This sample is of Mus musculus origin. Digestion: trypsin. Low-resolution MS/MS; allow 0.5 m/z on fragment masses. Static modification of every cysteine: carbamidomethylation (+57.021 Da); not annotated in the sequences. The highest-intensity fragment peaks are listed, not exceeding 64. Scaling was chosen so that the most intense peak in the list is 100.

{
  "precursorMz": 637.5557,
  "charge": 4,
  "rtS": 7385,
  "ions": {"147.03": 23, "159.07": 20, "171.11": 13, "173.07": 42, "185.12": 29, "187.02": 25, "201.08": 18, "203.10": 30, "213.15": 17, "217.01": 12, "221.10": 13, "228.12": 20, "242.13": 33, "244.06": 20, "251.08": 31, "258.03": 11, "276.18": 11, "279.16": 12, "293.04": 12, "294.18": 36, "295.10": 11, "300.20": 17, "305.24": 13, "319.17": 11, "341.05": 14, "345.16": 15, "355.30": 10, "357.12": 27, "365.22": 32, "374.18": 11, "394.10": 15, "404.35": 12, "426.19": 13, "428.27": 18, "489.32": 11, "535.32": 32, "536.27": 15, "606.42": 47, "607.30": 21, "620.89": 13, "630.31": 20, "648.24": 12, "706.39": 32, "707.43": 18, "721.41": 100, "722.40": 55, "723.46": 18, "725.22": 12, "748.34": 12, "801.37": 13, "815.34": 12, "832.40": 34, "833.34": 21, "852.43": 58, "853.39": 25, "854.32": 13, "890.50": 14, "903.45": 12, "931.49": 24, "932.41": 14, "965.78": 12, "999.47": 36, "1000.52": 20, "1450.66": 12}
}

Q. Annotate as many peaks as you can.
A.
- 147.03: y1
- 294.18: y2
- 365.22: y3
- 535.32: y5
- 606.42: y6
- 721.41: y7
- 852.43: y8
- 999.47: y9
- 965.78: y19++
- 187.02: b2
- 300.20: b3
- 357.12: b4
- 276.18: y2-H2O
- 159.07: a2
- 725.22: b15++ or y21-H2O+++
- 536.27: y5 isotope
- 607.30: y6 isotope
- 722.40: y7 isotope
- 853.39: y8 isotope
- 1000.52: y9 isotope

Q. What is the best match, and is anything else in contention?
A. ADIGCTPGSGKNYAGVFMDAGLAFK [99%]